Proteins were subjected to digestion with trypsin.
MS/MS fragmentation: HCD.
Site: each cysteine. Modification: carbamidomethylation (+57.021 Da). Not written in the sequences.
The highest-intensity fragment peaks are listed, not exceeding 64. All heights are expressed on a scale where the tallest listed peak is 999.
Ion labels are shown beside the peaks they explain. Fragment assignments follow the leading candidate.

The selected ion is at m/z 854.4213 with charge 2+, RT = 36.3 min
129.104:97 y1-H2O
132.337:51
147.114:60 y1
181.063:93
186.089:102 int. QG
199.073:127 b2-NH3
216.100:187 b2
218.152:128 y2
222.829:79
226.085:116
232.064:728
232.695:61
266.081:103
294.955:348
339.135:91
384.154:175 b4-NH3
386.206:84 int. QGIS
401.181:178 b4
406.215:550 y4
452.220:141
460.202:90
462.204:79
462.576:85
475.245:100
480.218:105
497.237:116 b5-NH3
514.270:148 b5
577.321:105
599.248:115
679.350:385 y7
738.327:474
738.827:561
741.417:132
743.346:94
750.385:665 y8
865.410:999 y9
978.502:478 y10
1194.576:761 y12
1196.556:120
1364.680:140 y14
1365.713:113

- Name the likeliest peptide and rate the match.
  TNQGISELN(deam)ASSVGMAK 99%

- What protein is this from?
  Phosphorylase b kinase regulatory subunit alpha, skeletal muscle isoform (PHKA1, P46020), residues 190 to 206.

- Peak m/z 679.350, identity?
  m/z: 679.350 | Ion: y7 | Description: the last 7 residues (SSVGMAK), charge 1+

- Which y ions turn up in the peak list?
  y1, y2, y4, y7, y8, y9, y10, y12 and y14.

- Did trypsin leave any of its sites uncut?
  No, none.